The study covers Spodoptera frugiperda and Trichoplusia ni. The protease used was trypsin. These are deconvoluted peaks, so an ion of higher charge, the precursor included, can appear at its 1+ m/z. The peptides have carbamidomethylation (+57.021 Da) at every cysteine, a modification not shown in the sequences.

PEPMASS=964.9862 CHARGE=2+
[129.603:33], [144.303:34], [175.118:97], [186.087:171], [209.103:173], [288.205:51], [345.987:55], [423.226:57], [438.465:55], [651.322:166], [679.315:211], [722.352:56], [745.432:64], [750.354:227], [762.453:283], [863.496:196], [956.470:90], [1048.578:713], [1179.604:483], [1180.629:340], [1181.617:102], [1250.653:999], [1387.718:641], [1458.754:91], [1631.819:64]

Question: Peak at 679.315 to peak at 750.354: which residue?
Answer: They sit 71.039 apart, and that matches alanine (A) (residue mass 71.037).

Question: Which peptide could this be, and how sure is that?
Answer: ANIGDAHAMGQTPITYIR (99%)

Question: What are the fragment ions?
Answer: 175.118 y1, 186.087 b2, 209.103 internal AH, 288.205 y2, 651.322 a7, 679.315 b7, 745.432 y6-NH3, 750.354 b8, 762.453 y6, 863.496 y7, 956.470 p-NH3^2, 1048.578 y9, 1179.604 y10, 1250.653 y11, 1387.718 y12, 1458.754 y13

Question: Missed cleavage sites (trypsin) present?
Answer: No site was missed.

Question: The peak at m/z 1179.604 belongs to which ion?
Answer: Ion y10 is the peak at m/z 1179.604: the last 10 residues (MGQTPITYIR), charge 1+.

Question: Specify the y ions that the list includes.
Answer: y1, y2, y6, y7, y9, y10, y11, y12 and y13.